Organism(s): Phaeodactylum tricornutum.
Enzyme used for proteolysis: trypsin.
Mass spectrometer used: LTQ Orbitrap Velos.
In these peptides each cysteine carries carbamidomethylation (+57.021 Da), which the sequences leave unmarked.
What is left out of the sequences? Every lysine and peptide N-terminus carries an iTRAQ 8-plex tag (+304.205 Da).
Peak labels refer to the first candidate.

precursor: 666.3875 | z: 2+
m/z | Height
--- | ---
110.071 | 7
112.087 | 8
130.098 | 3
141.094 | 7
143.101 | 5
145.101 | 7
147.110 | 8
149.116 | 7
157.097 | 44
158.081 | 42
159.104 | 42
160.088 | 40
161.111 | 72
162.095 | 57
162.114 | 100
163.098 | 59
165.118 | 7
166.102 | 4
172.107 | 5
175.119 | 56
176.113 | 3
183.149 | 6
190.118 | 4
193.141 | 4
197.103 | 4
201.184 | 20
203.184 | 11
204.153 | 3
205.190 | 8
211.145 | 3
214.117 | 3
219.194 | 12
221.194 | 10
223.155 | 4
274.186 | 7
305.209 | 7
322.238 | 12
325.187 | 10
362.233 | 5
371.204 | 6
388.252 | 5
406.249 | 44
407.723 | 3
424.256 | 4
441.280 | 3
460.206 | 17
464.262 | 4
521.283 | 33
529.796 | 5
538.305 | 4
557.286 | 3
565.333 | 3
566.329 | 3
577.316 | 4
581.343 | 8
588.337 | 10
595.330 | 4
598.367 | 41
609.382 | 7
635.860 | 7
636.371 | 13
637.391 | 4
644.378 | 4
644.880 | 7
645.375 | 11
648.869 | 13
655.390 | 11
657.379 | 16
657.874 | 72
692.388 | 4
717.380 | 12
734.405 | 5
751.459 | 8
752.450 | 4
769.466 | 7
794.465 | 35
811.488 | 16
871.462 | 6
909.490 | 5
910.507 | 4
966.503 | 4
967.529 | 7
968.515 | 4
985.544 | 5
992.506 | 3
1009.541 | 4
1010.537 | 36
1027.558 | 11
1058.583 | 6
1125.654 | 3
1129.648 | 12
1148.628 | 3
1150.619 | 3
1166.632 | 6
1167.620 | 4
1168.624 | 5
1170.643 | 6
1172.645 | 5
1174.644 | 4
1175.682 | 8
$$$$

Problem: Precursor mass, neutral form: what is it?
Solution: 1330.760 Da; that is (m/z − 1.00728) times 2.

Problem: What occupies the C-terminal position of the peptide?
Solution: Arginine (R).

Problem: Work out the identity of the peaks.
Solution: {"parent-NH3++": 657.874, "y1": 175.119, "y7++": 406.249, "y5": 598.367, "y7-NH3": 794.465, "b2": 521.283, "y7": 811.488, "parent-H2O++": 657.379, "b4-NH3": 717.380, "internal PLN": 325.187, "y5-NH3": 581.343, "imm. R-NH3": 112.087, "y2": 274.186, "tag ion": 305.209, "y3-NH3": 371.204, "b7": 1058.583, "b4": 734.405, "b7++": 529.796, "y8-NH3": 909.490, "internal PLNV": 424.256, "b6-NH3++": 464.262, "b5-NH3++": 407.723}

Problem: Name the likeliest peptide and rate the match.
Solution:
1. TDGRPLNVR	good, 90%

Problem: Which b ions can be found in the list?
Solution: b2, b4 and b7.